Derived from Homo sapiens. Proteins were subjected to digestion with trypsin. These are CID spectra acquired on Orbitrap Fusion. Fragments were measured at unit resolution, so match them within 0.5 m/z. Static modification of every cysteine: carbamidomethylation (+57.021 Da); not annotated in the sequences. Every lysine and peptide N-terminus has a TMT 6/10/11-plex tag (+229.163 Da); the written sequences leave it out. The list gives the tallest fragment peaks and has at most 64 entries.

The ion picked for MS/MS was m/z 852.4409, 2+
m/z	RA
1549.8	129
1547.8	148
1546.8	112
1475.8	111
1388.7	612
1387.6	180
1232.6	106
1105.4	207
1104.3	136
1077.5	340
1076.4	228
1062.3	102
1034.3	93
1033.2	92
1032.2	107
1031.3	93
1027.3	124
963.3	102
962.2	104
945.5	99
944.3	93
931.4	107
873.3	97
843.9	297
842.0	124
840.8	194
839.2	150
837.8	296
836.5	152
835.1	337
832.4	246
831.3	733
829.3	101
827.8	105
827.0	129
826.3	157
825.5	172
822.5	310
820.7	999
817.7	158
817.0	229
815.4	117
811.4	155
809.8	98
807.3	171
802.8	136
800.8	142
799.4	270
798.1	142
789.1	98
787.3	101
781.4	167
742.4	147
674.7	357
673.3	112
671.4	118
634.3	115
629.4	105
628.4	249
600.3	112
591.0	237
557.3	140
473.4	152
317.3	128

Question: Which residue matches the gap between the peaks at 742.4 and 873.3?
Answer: Gap 130.9: methionine (M), residue mass 131.0.

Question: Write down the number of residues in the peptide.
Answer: 14 residues.

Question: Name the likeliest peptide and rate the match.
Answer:
1. SPSVAAMASPQLCR	almost certain, 99%

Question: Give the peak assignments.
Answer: 673.3: y5, 831.3: y7 +AS, 962.2: y8 +M, 1387.6: y13, 317.3: b1 +S, 600.3: b4 +PSV, 671.4: b5 +A, 742.4: b6 +A, 873.3: b7 +M, 945.5: y8-NH3, 473.4: a3, 832.4: y7+i

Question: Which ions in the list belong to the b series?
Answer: b1, b4, b5, b6 and b7.